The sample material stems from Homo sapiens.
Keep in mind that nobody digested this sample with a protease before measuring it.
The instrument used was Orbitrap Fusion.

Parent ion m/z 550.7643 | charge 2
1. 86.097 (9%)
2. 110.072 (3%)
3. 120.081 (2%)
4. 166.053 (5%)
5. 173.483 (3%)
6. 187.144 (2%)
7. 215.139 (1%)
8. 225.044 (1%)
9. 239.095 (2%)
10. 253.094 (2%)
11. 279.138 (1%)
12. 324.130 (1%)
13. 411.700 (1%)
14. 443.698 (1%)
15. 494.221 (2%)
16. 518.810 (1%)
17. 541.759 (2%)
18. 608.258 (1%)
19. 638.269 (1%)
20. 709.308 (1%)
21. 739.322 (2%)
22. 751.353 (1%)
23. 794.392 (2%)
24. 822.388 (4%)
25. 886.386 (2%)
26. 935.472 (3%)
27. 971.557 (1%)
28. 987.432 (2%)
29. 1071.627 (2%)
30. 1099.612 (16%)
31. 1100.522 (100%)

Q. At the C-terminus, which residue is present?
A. Methionine (M).

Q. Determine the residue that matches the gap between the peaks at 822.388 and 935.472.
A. That is a gap of 113.084, so it matches leucine or isoleucine (L/I) (residue mass 113.084).

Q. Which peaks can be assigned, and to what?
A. 166.053 -> y1, 279.138 -> y2, 739.322 -> y6, 886.386 -> y7, 443.698 -> y7 2+, 987.432 -> y8, 494.221 -> y8 2+, 215.139 -> b2, 751.353 -> b6, 822.388 -> b7, 411.700 -> b7 2+, 935.472 -> b8, 187.144 -> a2, 794.392 -> a7, 541.759 -> precursor-H2O 2+, 1100.522 -> precursor, 324.130 -> internal DHA, 86.097 -> immonium L/I, 110.072 -> immonium H, 120.081 -> immonium F

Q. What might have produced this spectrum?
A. ITFHDHALM[+15.9949]
Posterior probability: 99%
Not ruled out: none found

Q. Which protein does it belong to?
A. Cytochrome c oxidase subunit 2 (MT-CO2, P00403), residues 21 to 29.

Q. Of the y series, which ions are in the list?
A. y1, y2, y6, y7 and y8.

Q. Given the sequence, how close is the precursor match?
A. m/z calculated: 550.7633. Resulting error: +1.8 ppm.